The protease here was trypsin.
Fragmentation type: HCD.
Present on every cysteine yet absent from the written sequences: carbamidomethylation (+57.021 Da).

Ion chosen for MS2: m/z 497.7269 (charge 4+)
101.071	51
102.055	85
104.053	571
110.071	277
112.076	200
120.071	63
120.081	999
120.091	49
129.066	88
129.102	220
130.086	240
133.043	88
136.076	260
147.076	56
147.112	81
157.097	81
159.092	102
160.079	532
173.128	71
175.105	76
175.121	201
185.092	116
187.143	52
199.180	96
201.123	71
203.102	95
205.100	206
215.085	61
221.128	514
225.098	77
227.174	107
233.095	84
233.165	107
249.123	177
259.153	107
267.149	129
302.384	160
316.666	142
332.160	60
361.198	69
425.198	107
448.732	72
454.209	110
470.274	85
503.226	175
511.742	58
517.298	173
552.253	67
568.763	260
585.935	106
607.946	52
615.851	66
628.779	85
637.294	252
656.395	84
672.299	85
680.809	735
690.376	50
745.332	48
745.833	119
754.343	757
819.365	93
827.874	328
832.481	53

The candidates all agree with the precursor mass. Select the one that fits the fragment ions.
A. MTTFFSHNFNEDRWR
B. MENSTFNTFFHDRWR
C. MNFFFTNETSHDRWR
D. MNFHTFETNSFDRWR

A, which is MTTFFSHNFNEDRWR.

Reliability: 0.99
Marked peaks: {"175.121": "y1", "361.198": "y2", "517.298": "y3", "259.153": "y3++", "316.666": "y4++", "511.742": "y7++", "568.763": "y8++", "637.294": "y9++", "425.198": "y9+++", "680.809": "y10++", "454.209": "y10+++", "754.343": "y11++", "503.226": "y11+++", "827.874": "y12++", "552.253": "y12+++", "585.935": "y13+++", "233.095": "b2", "628.779": "y9-NH3++", "672.299": "y10-NH3++", "745.332": "y11-H2O++", "745.833": "y11-NH3++", "819.365": "y12-NH3++", "215.085": "b2-H2O", "205.100": "a2", "175.105": "internal TT-CO", "185.092": "internal TT-H2O", "203.102": "internal TT", "221.128": "internal TF-CO", "225.098": "internal SH", "249.123": "internal TF", "102.055": "immonium E", "104.053": "immonium M", "110.071": "immonium H", "120.081": "immonium F", "159.092": "immonium W"}